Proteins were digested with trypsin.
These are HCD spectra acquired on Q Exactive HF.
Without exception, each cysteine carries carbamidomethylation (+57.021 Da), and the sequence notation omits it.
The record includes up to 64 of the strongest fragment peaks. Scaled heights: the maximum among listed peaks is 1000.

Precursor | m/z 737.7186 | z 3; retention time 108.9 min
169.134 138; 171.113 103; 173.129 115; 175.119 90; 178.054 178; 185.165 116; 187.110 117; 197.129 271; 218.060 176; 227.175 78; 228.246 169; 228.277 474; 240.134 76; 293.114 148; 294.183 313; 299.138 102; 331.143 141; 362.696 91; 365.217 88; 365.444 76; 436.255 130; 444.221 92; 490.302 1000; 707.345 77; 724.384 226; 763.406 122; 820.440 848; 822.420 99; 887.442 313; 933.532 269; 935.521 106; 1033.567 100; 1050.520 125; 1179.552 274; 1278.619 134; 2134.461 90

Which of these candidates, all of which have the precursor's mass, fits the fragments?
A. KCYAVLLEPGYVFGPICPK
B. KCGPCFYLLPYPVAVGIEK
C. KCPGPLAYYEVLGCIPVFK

The answer is KCPGPLAYYEVLGCIPVFK, option C. Matches among the b and y ions: 0 for A, 0 for B and 13 for C.

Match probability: 0.99
Explained peaks: 171.113 = int(LG), 197.129 = y_3²⁺, 218.060 = int(GC), 293.114 = int(YE), 294.183 = y_2, 331.143 = int(LGC), 362.696 = b_7²⁺, 365.217 = int(PGPL), 436.255 = int(PGPLA), 444.221 = b_8²⁺, 490.302 = y_4, 707.345 = b_7-NH3, 724.384 = b_7, 763.406 = y_6, 820.440 = y_7, 887.442 = b_8, 933.532 = y_8, 1050.520 = b_9, 1179.552 = b_10, 1278.619 = b_11